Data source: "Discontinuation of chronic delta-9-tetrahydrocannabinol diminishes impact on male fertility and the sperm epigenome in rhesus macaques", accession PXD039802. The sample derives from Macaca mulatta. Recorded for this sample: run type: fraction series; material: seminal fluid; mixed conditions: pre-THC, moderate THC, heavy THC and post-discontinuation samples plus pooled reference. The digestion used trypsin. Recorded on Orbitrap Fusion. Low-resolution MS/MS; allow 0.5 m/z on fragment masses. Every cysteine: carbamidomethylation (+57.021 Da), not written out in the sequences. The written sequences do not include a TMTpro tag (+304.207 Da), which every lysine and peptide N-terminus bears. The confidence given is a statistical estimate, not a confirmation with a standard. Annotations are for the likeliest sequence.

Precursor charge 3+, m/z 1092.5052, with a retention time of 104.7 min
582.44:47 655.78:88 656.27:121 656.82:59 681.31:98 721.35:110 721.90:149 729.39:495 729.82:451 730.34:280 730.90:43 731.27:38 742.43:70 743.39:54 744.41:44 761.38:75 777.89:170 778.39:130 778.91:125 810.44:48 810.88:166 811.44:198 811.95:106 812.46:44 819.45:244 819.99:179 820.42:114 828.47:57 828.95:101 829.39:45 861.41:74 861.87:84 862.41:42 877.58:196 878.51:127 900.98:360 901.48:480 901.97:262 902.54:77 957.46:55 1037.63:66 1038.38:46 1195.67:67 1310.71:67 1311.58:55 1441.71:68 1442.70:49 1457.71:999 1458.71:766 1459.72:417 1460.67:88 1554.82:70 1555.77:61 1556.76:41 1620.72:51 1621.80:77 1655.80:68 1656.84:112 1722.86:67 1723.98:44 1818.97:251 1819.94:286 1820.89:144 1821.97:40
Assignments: 582.44 -> y2, 742.43 -> y3, 1457.71 -> y9, 729.39 -> y9 2+, 1620.72 -> y10, 810.88 -> y10 2+, 861.87 -> y11 2+, 681.31 -> b3, 778.39 -> b4, 877.58 -> b5, 1037.63 -> b6, 1195.67 -> b8, 1310.71 -> b9, 1441.71 -> b10, 721.35 -> b10 2+, 1554.82 -> b11, 777.89 -> b11 2+, 1655.80 -> b12, 828.47 -> b12 2+, 1818.97 -> b13, 761.38 -> b4-NH3, 819.45 -> b12-H2O 2+, 900.98 -> b13-H2O 2+, 878.51 -> b5 iso1, 1311.58 -> b9 iso1, 1442.70 -> b10 iso1, 1458.71 -> y9 iso1, 1555.77 -> b11 iso1, 1819.94 -> b13 iso1
What it could be:
#1 DFNPVCGTDMITYPN(deam)ECTLCMK (0.70)